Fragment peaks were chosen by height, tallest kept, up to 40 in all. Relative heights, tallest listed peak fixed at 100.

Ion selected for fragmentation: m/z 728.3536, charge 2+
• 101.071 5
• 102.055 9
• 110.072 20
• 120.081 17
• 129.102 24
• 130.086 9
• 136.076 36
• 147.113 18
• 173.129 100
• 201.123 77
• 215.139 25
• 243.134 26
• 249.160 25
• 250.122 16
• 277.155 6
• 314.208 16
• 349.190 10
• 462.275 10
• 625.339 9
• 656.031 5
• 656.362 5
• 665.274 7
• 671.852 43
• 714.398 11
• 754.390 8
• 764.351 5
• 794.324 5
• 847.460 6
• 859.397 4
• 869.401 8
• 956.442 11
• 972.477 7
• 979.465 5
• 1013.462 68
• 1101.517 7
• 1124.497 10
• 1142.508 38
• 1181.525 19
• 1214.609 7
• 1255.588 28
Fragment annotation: 147.113 y1, 250.122 y2, 349.190 y3, 462.275 y4, 625.339 y5, 869.401 y7, 956.442 y8, 1013.462 y9, 1142.508 y10, 1255.588 y11, 201.123 b2, 314.208 b3, 129.102 y1-H2O, 130.086 y1-NH3, 1124.497 y10-H2O, 173.129 a2, 215.139 int LE-CO, 243.134 int LE, 249.160 int YL-CO, 277.155 int YL, 102.055 immonium E, 136.076 immonium Y
Plausible peptides:
1) SILEGSDEYLVCK | firm, 99%
Modified residues: none
Monoisotopic mass: 1454.6963 Da
Bonds covered: 10 of 12
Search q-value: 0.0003
Stretches of unproven order: S1-I2, D7-E8

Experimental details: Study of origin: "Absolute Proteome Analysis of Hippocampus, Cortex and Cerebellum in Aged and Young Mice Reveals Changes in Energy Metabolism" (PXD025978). The sample under study is from Mus musculus. Sample details: strain: C57BL/10J; extract: SDS lysate, MED FASP LysC and trypsin digest. Proteins were digested with trypsin. The mass spectrometer used was Q Exactive HF, with HCD as the fragmentation method.